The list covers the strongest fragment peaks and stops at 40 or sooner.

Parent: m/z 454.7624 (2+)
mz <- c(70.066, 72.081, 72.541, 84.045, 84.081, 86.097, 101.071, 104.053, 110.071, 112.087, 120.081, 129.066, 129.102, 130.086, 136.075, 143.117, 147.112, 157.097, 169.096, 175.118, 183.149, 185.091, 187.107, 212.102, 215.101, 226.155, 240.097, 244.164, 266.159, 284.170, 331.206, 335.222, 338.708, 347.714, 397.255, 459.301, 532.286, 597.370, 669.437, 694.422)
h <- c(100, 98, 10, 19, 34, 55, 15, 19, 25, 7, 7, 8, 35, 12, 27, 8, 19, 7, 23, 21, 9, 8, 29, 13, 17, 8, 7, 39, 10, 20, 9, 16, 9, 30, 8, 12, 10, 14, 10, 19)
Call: VDPSLLHK - 99%
Molecular formula: C41H69N11O12
Calculated mass: 907.5127 Da
Error: -2.7 ppm
Matched intensity: 65%
Bonds covered: 5 of 7
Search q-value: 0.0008
From protein: Acetylglutamate kinase (argB, A0A0K2G6U8)
Neutral mass: 907.510 Da
Explained peaks: 70.066 is immonium P, 72.081 is immonium V, 84.081 is immonium K-NH3, 86.097 is immonium L/I, 110.071 is immonium H, 129.102 is y1-H2O, 130.086 is y1-NH3, 147.112 is y1, 157.097 is int. PS-CO, 185.091 is int. PS, 187.107 is a2, 215.101 is b2, 266.159 is y2-H2O, 284.170 is y2, 338.708 is y6-H2O++, 347.714 is y6++, 397.255 is y3, 597.370 is y5, 694.422 is y6

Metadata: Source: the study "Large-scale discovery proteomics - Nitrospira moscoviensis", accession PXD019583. The sample was sourced from Nitrospira moscoviensis. Recorded for this sample: run type: fraction series; strain: M-1; genome: NZ_CP011801.1; material: cells; medium: NOB mineral salts medium with nitrite; setting: membrane bioreactor, steady state; extract: soluble protein fraction, high pH reversed-phase fractionated; fraction: high pH fraction 3. The peptides come from proteins digested with trypsin. Instrument | Q Exactive.